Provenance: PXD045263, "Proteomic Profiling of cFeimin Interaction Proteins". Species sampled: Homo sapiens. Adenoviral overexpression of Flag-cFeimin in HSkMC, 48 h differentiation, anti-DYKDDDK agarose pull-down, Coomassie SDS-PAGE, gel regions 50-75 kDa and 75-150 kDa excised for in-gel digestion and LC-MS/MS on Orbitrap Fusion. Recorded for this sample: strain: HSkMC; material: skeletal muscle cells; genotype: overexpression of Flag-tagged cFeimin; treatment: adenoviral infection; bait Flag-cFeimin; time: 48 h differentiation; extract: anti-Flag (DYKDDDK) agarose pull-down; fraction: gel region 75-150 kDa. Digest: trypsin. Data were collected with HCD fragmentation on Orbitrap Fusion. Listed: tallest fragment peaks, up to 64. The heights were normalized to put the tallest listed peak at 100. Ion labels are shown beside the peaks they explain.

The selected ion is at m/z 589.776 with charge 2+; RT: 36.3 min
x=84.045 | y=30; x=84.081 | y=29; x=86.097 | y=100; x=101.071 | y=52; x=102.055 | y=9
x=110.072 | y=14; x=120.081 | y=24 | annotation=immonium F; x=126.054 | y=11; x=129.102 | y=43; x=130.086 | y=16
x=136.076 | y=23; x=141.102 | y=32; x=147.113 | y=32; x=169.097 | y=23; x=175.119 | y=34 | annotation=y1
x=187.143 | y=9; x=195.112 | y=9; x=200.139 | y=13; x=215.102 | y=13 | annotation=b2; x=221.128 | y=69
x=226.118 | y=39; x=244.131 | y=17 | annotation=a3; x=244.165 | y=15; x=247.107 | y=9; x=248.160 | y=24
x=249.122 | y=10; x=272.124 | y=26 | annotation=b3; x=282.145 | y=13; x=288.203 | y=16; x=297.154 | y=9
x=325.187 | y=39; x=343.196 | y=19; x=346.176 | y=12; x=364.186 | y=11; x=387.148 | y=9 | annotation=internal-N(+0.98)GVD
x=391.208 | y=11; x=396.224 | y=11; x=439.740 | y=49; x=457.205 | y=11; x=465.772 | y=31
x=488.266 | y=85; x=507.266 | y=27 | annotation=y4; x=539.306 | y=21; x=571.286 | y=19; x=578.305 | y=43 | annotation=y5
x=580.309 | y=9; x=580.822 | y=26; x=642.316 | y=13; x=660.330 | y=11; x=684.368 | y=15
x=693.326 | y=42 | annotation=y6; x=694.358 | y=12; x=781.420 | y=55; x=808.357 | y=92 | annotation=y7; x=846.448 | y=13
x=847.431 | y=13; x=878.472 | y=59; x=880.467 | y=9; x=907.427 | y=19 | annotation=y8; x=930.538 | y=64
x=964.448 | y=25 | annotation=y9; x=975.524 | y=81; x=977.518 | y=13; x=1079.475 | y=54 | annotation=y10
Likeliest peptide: VN(+0.98)GVDDAANFR
Confidence in the match: 99%
Could also be: none in contention
Elemental formula: C49H75N15O19
Theoretical neutral mass: 1177.5364 Da
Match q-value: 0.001
Protein match: Unconventional myosin-Ib (MYO1B, O43795)
Observed mass: 1177.537 Da